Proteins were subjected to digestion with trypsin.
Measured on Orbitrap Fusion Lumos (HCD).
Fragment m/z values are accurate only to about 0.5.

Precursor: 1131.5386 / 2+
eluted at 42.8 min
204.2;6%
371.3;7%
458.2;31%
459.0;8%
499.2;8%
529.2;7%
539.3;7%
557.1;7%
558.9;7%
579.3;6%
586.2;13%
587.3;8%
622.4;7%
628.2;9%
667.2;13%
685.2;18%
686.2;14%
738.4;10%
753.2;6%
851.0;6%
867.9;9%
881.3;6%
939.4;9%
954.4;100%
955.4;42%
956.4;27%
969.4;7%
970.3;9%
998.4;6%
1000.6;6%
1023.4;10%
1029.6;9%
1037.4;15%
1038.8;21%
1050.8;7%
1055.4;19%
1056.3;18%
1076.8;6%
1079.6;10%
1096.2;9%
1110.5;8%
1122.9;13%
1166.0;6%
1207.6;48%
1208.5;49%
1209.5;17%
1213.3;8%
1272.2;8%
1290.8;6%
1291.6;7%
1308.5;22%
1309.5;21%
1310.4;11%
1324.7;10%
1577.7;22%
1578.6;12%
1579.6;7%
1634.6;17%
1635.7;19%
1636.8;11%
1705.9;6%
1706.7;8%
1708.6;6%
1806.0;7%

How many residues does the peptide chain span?
Number of residues: 25.

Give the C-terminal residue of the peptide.
That is arginine (R).

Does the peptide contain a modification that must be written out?
No, nothing to report.

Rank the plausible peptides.
AGELGEAGPSGEPGVPGDVGAPGER
Conf.: 0.99
Alternative assignments: -

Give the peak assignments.
m/z 954.4: y10
m/z 1207.6: y13
m/z 955.4: y10 iso1
m/z 458.2: y4
m/z 1577.7: y17 or b18
m/z 1308.5: b15
m/z 1309.5: b15 iso1
m/z 1635.7: y18 iso1
m/z 1055.4: b12
m/z 685.2: b8 or y7
m/z 1634.6: y18
m/z 1209.5: b14
m/z 1037.4: b12-H2O
m/z 667.2: b8-H2O
m/z 586.2: y6
m/z 628.2: b7
m/z 1096.2: y24++
m/z 459.0: y4 iso1
m/z 1110.5: y12
m/z 1706.7: y19 iso1
m/z 1291.6: b15-NH3
m/z 371.3: b4
m/z 557.1: b6
m/z 539.3: b6-H2O
m/z 1705.9: y19

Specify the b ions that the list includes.
b4, b6, b7, b12, b14 and b15.

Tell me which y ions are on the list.
y4, y6, y10, y12, y13, y18, y19 and y24.

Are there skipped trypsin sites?
Missed cleavages: none.

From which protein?
Collagen type IX alpha 3 chain (COL9A3, A0A8D1N974), residues 354 to 378; the same sequence is also encoded elsewhere (other genes: 3).